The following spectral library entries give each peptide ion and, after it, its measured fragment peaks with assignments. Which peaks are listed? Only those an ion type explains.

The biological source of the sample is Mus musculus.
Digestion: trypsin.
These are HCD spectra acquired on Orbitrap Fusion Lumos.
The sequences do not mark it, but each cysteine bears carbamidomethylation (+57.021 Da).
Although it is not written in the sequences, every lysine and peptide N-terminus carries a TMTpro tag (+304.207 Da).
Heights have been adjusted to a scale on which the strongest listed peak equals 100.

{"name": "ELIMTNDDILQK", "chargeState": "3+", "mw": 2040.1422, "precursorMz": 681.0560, "peakList": [[104.053, 9, "immonium M"], [216.098, 7, "int TN"], [230.077, 8, "int ND"], [281.680, 9, "y2-NH3++"], [305.214, 13, "intact tag"], [331.126, 8, "int TND"], [345.105, 9, "int NDD"], [434.258, 19, "b1"], [446.152, 14, "int TNDD"], [451.320, 100, "y1"], [547.342, 50, "b2"], [561.366, 8, "y2-H2O"], [562.351, 28, "y2-NH3"], [579.380, 50, "y2"], [660.425, 79, "b3"], [692.464, 49, "y3"], [791.465, 58, "b4"], [892.519, 12, "b5"], [1219.585, 12, "b8-NH3"], [1236.613, 47, "b8"]]}
How sure: 0.99

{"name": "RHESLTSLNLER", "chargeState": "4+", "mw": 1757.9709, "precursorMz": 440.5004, "peakList": [[102.055, 11, "immonium E"], [110.071, 7, "immonium H"], [112.087, 9, "immonium R-NH3"], [157.109, 8, "y1-H2O"], [158.092, 12, "y1-NH3"], [175.119, 67, "y1"], [200.140, 13, "int LN-CO"], [228.134, 11, "int LN"], [272.155, 24, "b4+++"], [286.151, 6, "y2-H2O"], [287.135, 13, "y2-NH3"], [304.162, 38, "y2"], [309.850, 9, "b5+++"], [400.218, 7, "y3-NH3"], [407.729, 56, "b4++"], [417.246, 48, "y3"], [464.270, 20, "b5++"], [505.789, 22, "b6-H2O++"], [514.263, 43, "y4-NH3"], [514.795, 22, "b6++"], [531.289, 100, "y4"], [549.306, 53, "b7-H2O++"], [558.311, 44, "b7++"], [627.347, 11, "y5-NH3"], [644.374, 15, "y5"], [671.876, 8, "b9++"], [714.380, 11, "y6-NH3"], [731.410, 13, "y6"]]}
How sure: 0.99

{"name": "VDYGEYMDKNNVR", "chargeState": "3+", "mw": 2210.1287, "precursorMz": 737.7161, "peakList": [[136.076, 48, "immonium Y"], [175.119, 76, "y1"], [274.187, 19, "y2"], [305.214, 50, "intact tag"], [371.203, 15, "y3-NH3"], [376.288, 32, "a1"], [388.229, 14, "y3"], [404.283, 51, "b1"], [467.791, 68, "y5++"], [485.245, 11, "y4-NH3"], [502.273, 18, "y4"], [519.310, 100, "b2"], [672.358, 17, "y8++"], [682.370, 19, "b3"], [840.444, 11, "a5"], [846.924, 32, "y11++"], [847.420, 56, "y11++ iso1"], [868.438, 60, "b5"], [904.433, 12, "y12++"], [934.578, 38, "y5"], [1031.504, 19, "b6"], [1049.601, 16, "y6"], [1180.641, 13, "y7"], [1277.565, 28, "b8"], [1343.705, 16, "y8"], [1344.708, 16, "y8 iso1"], [1529.773, 23, "y10"], [1807.856, 17, "y12"], [1808.857, 22, "y12 iso1"]]}
How sure: 0.99

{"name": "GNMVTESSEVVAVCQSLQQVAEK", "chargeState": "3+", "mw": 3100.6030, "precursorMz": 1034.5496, "peakList": [[451.321, 54, "y1"], [580.363, 67, "y2"], [607.320, 25, "b3"], [651.400, 100, "y3"], [706.387, 91, "b4"], [750.470, 51, "y4"], [807.439, 37, "b5"], [878.528, 39, "y5"], [936.482, 35, "b6"], [1239.584, 55, "b9"], [1338.654, 28, "b10"]]}
How sure: 0.90

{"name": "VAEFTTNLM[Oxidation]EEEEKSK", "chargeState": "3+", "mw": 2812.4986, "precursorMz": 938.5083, "peakList": [[120.081, 24, "immonium F"], [305.213, 55, "intact tag"], [376.288, 37, "a1"], [404.284, 100, "b1"], [451.320, 93, "y1"], [475.321, 46, "b2"], [538.355, 46, "y2"], [604.362, 98, "b3"], [751.429, 39, "b4"], [852.478, 48, "b5"], [917.174, 60, "p-CH4SO+++"], [1067.570, 65, "b7"], [1180.653, 40, "b8"]]}
How sure: 0.99

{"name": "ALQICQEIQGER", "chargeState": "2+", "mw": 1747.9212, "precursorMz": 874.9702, "peakList": [[101.071, 10, "immonium Q"], [158.092, 6, "y1-NH3"], [175.119, 60, "y1"], [305.215, 33, "intact tag"], [348.257, 19, "a1"], [361.183, 13, "y3"], [376.252, 100, "b1"], [418.139, 14, "int CQE"], [472.215, 11, "y4-NH3"], [489.243, 13, "y4"], [489.335, 59, "b2"], [531.223, 10, "int ICQE"], [602.324, 34, "y5"], [617.395, 77, "b3"], [702.481, 15, "a4"], [730.480, 30, "b4"], [859.431, 22, "y7"], [866.450, 16, "p-NH3++"], [890.504, 20, "b5"], [1018.568, 12, "b6"], [1019.454, 50, "y8"], [1132.535, 48, "y9"], [1147.615, 31, "b7"], [1260.584, 42, "y10"], [1373.687, 43, "y11"], [1574.797, 16, "b11"]]}
How sure: 0.99